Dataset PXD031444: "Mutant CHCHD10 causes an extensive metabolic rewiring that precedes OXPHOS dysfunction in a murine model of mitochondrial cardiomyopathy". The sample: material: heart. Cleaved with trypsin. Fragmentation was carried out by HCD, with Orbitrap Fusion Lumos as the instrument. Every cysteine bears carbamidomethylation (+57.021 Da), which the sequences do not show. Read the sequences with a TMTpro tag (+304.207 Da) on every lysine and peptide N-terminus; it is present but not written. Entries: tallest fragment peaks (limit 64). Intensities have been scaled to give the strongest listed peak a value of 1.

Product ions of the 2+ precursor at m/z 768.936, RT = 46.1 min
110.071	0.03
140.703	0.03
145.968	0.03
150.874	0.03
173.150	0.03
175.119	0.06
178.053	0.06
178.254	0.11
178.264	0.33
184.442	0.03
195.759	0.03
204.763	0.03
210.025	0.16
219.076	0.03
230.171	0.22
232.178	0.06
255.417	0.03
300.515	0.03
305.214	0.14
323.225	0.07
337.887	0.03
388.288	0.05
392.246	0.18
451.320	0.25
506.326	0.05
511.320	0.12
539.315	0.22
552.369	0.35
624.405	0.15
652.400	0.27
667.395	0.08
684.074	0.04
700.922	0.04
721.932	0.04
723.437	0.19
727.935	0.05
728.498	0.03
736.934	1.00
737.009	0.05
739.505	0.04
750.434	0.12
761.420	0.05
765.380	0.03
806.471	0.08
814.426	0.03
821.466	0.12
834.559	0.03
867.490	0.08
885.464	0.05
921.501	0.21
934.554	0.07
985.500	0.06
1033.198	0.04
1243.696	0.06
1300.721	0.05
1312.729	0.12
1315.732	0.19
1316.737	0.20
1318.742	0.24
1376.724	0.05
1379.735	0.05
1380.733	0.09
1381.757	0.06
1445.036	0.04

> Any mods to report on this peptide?
Yes, modified as follows: oxidation on M5.

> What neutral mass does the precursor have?
Taking the proton mass 1.00728 off the m/z and then multiplying by 2 gives 1535.857 Da.

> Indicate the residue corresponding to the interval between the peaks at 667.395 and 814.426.
The two peaks differ by 147.031; this matches methionine (M) with oxidation, residue mass 147.035.

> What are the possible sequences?
SFIAM[Oxidation]DTK
Confidence in the match: 99%

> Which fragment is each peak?
305.214 (tag ion) | 392.246 (b_1+) | 451.320 (y_1+) | 511.320 (a_2+) | 539.315 (b_2+) | 552.369 (y_2+) | 624.405 (a_3+) | 652.400 (b_3+) | 667.395 (y_3+) | 723.437 (b_4+) | 736.934 (parent-CH4SO++) | 750.434 (y_4-CH4SO+) | 806.471 (b_5-CH4SO+) | 814.426 (y_4+) | 821.466 (y_5-CH4SO+) | 885.464 (y_5+) | 921.501 (b_6-CH4SO+) | 934.554 (y_6-CH4SO+) | 985.500 (b_6+)

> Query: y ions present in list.
y1, y2, y3, y4 and y5.